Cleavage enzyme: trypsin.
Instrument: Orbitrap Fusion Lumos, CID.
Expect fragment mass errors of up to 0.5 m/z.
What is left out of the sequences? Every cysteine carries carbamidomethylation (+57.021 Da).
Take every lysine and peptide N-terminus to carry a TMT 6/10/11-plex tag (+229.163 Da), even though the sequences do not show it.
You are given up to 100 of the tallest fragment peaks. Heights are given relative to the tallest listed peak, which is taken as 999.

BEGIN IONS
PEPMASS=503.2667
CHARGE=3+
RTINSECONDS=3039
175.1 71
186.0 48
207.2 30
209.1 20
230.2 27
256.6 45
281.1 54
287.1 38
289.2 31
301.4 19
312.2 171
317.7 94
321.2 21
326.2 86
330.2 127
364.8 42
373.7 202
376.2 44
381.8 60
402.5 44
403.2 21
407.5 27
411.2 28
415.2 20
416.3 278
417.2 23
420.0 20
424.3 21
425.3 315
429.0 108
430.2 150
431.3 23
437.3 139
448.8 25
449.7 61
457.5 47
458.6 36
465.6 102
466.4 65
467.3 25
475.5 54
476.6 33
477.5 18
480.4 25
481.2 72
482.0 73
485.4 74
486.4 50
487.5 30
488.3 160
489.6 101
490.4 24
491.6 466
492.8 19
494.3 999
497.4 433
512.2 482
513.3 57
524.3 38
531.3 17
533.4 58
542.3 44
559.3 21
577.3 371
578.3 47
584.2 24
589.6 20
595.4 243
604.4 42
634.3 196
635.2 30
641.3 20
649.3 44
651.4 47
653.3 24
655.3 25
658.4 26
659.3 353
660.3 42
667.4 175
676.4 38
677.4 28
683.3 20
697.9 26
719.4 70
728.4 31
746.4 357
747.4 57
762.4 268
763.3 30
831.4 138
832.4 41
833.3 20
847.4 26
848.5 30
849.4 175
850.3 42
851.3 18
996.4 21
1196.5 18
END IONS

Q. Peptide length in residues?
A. The peptide has 11 residues.

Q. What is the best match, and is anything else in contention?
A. EAFGQSFSIHR (99%)

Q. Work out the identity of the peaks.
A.
mz,ion
175.1,y1
312.2,y2
317.7,b4++
330.2,y5++
373.7,y6++
416.3,b6-H2O++
425.3,y3
430.2,b2
431.3,b2 isotope
466.4,y8++
497.4,parent-H2O+++
512.2,y4
513.3,y4 isotope
559.3,b3-H2O
577.3,b3
578.3,b3 isotope
634.3,b4
635.2,b4 isotope
659.3,y5
660.3,y5 isotope
667.4,b10++
728.4,y6-H2O
746.4,y6
747.4,y6 isotope
762.4,b5
763.3,b5 isotope
831.4,b6-H2O
849.4,b6
850.3,b6 isotope
996.4,b7